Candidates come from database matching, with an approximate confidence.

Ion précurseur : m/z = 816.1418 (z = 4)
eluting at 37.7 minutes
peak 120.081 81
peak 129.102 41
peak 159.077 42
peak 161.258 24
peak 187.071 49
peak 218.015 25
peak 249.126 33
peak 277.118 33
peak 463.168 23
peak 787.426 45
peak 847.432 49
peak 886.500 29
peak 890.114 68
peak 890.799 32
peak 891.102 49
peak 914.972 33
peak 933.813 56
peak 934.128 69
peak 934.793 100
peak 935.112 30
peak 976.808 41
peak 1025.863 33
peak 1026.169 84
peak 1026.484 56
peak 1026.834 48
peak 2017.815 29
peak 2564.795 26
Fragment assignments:
mz,ion
787.426,y8
886.500,y9 +V
914.972,y18^2
890.114,y24^3
976.808,y26^3 +EM
187.071,b2 +GE
129.102,y1-18
159.077,a2
120.081,F immonium
First choice: GEFEMEYVRYEEAPAMISDKVVAEAQAAK (0.60)
Precursor neutral mass: 3260.538 Da

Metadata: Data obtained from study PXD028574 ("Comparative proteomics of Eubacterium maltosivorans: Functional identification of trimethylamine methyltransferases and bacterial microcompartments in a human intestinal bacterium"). Derived from Eubacterium maltosivorans. Recorded for this sample: material: cells; medium: basal medium with 2.5 g/L peptone and 2.5 g/L yeast extract; treatment: betaine; dose: 20 mM; time: late exponential phase. Proteins were digested with trypsin. Which instrument and fragmentation? Orbitrap Exploris 480 and HCD.